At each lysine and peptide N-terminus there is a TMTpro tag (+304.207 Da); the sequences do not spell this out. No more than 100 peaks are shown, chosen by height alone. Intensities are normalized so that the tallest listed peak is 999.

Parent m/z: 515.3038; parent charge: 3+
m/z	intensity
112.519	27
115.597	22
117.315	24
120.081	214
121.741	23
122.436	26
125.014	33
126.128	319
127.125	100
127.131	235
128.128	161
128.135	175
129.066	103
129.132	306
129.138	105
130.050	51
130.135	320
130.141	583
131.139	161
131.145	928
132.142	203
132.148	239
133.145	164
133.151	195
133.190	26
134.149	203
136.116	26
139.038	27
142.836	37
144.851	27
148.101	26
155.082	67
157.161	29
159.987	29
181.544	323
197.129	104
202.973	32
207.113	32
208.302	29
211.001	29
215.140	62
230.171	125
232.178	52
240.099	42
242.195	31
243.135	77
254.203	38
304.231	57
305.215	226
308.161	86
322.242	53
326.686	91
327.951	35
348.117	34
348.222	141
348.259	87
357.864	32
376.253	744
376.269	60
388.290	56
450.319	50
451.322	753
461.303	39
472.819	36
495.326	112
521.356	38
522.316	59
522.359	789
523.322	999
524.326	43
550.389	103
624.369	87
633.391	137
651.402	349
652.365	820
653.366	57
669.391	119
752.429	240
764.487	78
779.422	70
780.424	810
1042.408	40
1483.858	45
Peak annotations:
y1	451.322
y2	522.359
y3	651.402
y4	764.487
b1	376.253
b2	523.322
b3	652.365
b4	780.424
y3-H2O	633.391
a1	348.259
a2	495.326
a3	624.369
a4	752.429
int. LE-CO	215.140
int. LE	243.135
immonium F	120.081
intact tag	305.215
tag reporter	126.128
tag reporter	127.125
tag reporter	127.131
tag reporter	128.128
tag reporter	128.135
tag reporter	129.132
tag reporter	129.138
tag reporter	130.135
tag reporter	130.141
tag reporter	131.139
tag reporter	131.145
tag reporter	132.142
tag reporter	132.148
tag reporter	133.145
tag reporter	133.151
tag reporter	134.149
b2 M+1	524.326
b3 M+1	653.366
Assignment: AFEQLEAK
Probability correct: 0.99
Mods: only the fixed ones
Molecular formula: C58[13C]14H116N12[15N]4O20
Calculated monoisotopic mass: 1542.8903 Da
Precursor error: -0.5 ppm
Bond coverage: 7 of 7
Source protein: Outer kinetochore KNL1 complex subunit ZWINT (Zwint, Q9CQU5)
Observed mass: 1542.890 Da
Order not fixed by the main ion series: none

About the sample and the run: The origin of the sample is Mus musculus. Sample conditions: strain: Ts65Dn x B6C3F1 offspring; material: cerebral cortex synaptic fraction; extract: Triton-insoluble synaptic fraction. Cleaved with trypsin. Measured on Orbitrap Fusion.